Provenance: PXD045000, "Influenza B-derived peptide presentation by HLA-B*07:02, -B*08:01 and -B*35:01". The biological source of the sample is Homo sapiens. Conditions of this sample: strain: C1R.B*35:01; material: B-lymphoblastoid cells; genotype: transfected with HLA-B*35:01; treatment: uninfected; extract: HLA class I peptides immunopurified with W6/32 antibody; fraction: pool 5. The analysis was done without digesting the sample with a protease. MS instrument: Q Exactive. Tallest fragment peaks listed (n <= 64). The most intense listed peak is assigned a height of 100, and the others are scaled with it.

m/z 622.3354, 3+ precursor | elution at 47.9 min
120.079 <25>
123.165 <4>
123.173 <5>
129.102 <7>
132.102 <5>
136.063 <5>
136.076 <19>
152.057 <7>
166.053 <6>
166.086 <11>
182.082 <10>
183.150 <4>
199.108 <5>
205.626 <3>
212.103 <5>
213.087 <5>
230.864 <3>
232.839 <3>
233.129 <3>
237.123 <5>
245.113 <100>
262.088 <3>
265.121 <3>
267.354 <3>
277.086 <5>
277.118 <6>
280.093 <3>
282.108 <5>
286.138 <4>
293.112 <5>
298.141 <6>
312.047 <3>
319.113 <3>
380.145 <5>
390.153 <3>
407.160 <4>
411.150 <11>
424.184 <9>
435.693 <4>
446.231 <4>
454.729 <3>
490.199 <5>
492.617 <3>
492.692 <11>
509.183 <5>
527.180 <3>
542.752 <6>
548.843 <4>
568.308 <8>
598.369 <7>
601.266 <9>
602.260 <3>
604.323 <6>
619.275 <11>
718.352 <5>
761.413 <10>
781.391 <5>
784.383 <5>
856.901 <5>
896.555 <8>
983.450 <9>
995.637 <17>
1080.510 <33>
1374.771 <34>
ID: LRKGINTLVTYDM(ox)VPE, probability 90%
Modified residues: oxidation on M13
Molecular formula: C82H137N21O26S
Theoretical neutral mass: 1863.9764 Da
Precursor mass error: +4.3 ppm
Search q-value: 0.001
Source protein: Cytochrome c oxidase subunit 5A, mitochondrial (COX5A, P20674)
Residues: 70-85
Taxon: Homo sapiens
Precursor neutral mass: 1863.984 Da
Residues the ladder does not order: L1-L8, Y11-D12, P15-E16
Annotated peaks:
120.079 <25> "n/a"
123.165 <4> "n/a"
123.173 <5> "n/a"
129.102 <7> "n/a"
132.102 <5> "n/a"
136.063 <5> "n/a"
136.076 <19> "imm. Y"
152.057 <7> "n/a"
166.053 <6> "n/a"
166.086 <11> "n/a"
182.082 <10> "n/a"
183.150 <4> "n/a"
199.108 <5> "n/a"
205.626 <3> "n/a"
212.103 <5> "n/a"
213.087 <5> "n/a"
230.864 <3> "n/a"
232.839 <3> "n/a"
233.129 <3> "n/a"
237.123 <5> "n/a"
245.113 <100> "y2"
262.088 <3> "n/a"
265.121 <3> "n/a"
267.354 <3> "n/a"
277.086 <5> "n/a"
277.118 <6> "n/a"
280.093 <3> "n/a"
282.108 <5> "n/a"
286.138 <4> "n/a"
293.112 <5> "n/a"
298.141 <6> "n/a"
312.047 <3> "n/a"
319.113 <3> "n/a"
380.145 <5> "int. TYD"
390.153 <3> "n/a"
407.160 <4> "n/a"
411.150 <11> "n/a"
424.184 <9> "n/a"
435.693 <4> "n/a"
446.231 <4> "n/a"
454.729 <3> "n/a"
490.199 <5> "n/a"
492.617 <3> "n/a"
492.692 <11> "n/a"
509.183 <5> "n/a"
527.180 <3> "int. TYDM(ox)"
542.752 <6> "n/a"
548.843 <4> "b10++"
568.308 <8> "n/a"
598.369 <7> "n/a"
601.266 <9> "n/a"
602.260 <3> "n/a"
604.323 <6> "n/a"
619.275 <11> "n/a"
718.352 <5> "n/a"
761.413 <10> "b13++"
781.391 <5> "n/a"
784.383 <5> "n/a"
856.901 <5> "n/a"
896.555 <8> "b8"
983.450 <9> "n/a"
995.637 <17> "b9"
1080.510 <33> "n/a"
1374.771 <34> "b12"